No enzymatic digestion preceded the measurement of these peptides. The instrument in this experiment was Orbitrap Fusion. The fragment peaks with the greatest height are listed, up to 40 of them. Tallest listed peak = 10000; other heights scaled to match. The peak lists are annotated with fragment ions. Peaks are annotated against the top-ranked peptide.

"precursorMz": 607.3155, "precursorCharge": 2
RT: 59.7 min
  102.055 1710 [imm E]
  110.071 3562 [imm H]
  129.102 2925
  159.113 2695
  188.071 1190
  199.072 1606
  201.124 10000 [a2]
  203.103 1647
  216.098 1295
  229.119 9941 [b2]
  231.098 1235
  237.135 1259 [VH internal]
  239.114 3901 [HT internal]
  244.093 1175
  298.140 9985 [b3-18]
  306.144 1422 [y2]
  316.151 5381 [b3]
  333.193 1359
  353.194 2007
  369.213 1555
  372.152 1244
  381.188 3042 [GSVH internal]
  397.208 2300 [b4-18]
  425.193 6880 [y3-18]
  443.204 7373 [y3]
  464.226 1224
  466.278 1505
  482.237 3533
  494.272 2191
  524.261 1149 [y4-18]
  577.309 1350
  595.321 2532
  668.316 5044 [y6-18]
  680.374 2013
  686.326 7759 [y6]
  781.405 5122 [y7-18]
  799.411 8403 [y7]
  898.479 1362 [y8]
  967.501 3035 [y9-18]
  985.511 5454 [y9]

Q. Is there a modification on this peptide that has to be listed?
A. No.

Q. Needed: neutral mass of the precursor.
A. Taking the proton mass 1.00728 off the m/z and then multiplying by 2 gives 1212.616 Da.

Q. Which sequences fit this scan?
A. VESVIGSVHTW
Est. probability: 99%

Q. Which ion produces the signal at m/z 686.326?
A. The peak at m/z 686.326 is y6: the last 6 residues (GSVHTW), charge 1+.

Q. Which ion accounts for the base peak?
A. m/z 201.124 corresponds to a2, i.e. the first 2 residues (VE), charge 1+, minus CO.

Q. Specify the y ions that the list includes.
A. y2, y3, y6, y7, y8 and y9.

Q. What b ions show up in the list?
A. b2 and b3.